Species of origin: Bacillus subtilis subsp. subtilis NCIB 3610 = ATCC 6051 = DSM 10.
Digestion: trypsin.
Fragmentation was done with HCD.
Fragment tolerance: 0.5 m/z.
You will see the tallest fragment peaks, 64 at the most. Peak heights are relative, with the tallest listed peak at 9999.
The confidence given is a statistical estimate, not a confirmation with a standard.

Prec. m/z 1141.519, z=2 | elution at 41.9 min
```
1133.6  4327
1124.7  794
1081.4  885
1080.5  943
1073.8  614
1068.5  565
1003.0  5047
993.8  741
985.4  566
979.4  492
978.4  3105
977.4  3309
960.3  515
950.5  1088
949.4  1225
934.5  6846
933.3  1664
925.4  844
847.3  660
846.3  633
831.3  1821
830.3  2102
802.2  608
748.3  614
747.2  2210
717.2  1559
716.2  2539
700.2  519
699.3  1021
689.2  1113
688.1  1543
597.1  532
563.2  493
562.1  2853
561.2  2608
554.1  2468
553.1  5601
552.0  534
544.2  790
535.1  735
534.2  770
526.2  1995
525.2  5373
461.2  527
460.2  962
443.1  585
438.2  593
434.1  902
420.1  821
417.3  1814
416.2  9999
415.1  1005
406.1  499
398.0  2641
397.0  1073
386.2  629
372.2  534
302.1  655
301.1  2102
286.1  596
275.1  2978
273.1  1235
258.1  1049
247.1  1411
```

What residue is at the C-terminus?
R (arginine).

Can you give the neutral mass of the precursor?
The calculation (m/z − 1.00728) × 2 returns 2281.023 Da.

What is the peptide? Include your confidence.
FMHHYNFPQFSVGETGPMR
Reliability: 0.99
Alternative assignments: none in contention

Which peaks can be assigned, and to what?
386.2 y3-NH3; 398.0 b3-H2O; 416.2 b3; 417.3 b3 isotope; 443.1 y4-NH3; 460.2 y4; 525.2 a4; 544.2 y5-NH3; 553.1 b4; 554.1 b4 isotope; 561.2 y5; 688.1 a5; 716.2 b5; 747.2 y7; 748.3 y7 isotope; 802.2 a6; 830.3 b6; 846.3 y8; 933.3 y9; 949.4 a7; 960.3 b7-NH3; 977.4 b7; 1003.0 y17 2+; 1080.5 y10

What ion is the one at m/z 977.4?
The peak at m/z 977.4 is the ion b7, which here means the first 7 residues (FMHHYNF), charge 1+.

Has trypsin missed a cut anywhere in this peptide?
Missed sites: 0.